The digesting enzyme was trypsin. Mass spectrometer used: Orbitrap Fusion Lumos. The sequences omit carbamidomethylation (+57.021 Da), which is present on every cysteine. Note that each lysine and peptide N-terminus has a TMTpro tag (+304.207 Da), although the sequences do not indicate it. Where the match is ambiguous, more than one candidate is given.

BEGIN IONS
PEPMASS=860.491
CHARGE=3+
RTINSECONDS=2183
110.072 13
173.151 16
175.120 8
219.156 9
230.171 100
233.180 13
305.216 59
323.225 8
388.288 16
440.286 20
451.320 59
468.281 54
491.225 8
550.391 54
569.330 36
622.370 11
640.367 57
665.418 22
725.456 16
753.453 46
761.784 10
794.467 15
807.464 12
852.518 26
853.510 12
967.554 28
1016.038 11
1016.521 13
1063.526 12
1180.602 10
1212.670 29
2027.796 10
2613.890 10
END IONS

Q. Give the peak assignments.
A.
305.22,intact tag
440.29,a1
451.32,y1
468.28,b1
550.39,y2
569.33,b2
640.37,b3
665.42,y3
725.46,a4
753.45,b4
794.47,y4
852.52,b5
967.55,b6

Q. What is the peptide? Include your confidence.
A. YTALVDQEEKEDVK, 99%